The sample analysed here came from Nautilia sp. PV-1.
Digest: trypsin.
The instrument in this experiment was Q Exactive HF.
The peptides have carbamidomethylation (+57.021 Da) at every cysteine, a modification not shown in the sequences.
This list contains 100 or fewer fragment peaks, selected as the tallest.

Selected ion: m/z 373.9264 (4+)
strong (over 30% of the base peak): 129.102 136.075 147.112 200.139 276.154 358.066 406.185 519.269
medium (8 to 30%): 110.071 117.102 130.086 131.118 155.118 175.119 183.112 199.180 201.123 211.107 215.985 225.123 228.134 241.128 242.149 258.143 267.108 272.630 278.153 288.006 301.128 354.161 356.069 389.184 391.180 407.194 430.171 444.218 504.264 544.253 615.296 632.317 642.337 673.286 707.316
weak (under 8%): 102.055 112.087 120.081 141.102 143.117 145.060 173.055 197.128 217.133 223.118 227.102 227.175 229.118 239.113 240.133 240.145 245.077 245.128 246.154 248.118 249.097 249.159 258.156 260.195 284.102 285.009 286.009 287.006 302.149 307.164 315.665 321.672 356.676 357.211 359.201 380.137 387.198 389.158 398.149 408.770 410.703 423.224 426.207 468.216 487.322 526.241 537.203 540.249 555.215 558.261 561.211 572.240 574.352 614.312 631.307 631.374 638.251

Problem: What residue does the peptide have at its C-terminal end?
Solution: Lysine, written K.

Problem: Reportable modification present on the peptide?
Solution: No, none to report.

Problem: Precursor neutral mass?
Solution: Taking the proton mass 1.00728 off the m/z and then multiplying by 4 gives 1491.676 Da.

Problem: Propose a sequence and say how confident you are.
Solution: TREGNDLYHEMK
Probability correct: 0.99

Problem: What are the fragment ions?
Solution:
- y1, 147.112
- y2, 278.153
- y3, 407.194
- y4, 544.253
- y4^2, 272.630
- y5, 707.316
- y5^2, 354.161
- y6^2, 410.703
- y7^2, 468.216
- b2, 258.156
- b3, 387.198
- b4, 444.218
- b5, 558.261
- b6, 673.286
- y1-18, 129.102
- y1-17, 130.086
- y3-18, 389.184
- y4-18, 526.241
- b2-18, 240.145
- b2-17, 241.128
- b4-18, 426.207
- b5-18, 540.249
- a3, 359.201
- int(HEM-18), 380.137
- int(HEM), 398.149
- int(YHE), 430.171
- int(YHEM), 561.211
- E immonium, 102.055
- H immonium, 110.071
- R-17 immonium, 112.087
- Y immonium, 136.075